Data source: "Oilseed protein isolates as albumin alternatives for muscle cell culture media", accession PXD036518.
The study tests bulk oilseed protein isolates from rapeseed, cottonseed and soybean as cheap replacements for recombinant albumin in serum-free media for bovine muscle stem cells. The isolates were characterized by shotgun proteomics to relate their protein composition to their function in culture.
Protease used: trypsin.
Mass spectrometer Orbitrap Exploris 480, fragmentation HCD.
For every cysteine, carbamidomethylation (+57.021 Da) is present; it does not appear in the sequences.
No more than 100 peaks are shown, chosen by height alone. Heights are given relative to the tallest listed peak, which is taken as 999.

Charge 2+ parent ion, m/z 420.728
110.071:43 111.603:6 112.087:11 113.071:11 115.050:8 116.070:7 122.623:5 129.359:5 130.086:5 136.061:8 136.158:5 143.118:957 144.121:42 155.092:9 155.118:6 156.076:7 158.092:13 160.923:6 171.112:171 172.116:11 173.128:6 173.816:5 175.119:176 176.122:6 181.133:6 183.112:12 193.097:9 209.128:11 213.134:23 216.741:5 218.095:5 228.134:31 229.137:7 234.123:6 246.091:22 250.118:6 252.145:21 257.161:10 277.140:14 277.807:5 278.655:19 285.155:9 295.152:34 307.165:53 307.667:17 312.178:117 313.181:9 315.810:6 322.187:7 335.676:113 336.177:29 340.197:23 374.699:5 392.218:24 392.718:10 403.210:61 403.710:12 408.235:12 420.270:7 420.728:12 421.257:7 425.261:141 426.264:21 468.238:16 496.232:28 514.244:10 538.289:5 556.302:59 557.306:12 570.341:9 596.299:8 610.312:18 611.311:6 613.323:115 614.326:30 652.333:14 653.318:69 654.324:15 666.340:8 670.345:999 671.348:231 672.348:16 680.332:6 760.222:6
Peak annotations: 110.071 = immonium H | 112.087 = immonium R-NH3 | 115.050 = internal GG | 143.118 = a2 | 144.121 = a2 13C | 158.092 = y1-NH3 | 171.112 = b2 | 172.116 = b2 13C | 175.119 = y1 | 176.122 = y1 13C | 228.134 = b3 | 229.137 = b3 13C | 246.091 = internal GGM | 257.161 = a4 | 278.655 = y4++ | 285.155 = b4 | 295.152 = y2-NH3 | 307.165 = y5++ | 307.667 = y5++ 13C | 312.178 = y2 | 313.181 = y2 13C | 335.676 = y6++ | 336.177 = y6++ 13C | 392.218 = y7++ | 392.718 = y7++ 13C | 408.235 = y3-NH3 | 420.728 = precursor++ | 425.261 = y3 | 426.264 = y3 13C | 538.289 = y4-H2O | 556.302 = y4 | 557.306 = y4 13C | 596.299 = y5-NH3 | 613.323 = y5 | 614.326 = y5 13C | 653.318 = y6-NH3 | 654.324 = y6-NH3 13C | 666.340 = b7 | 670.345 = y6 | 671.348 = y6 13C | 672.348 = y6 13C2
Matches: {"GLGGMLHR": "99%"}
Modified residues: none
Molecular formula: C35H61N13O9S
Intensity explained: 89%
Observed mass: 839.441 Da
Order not fixed by the main ion series: none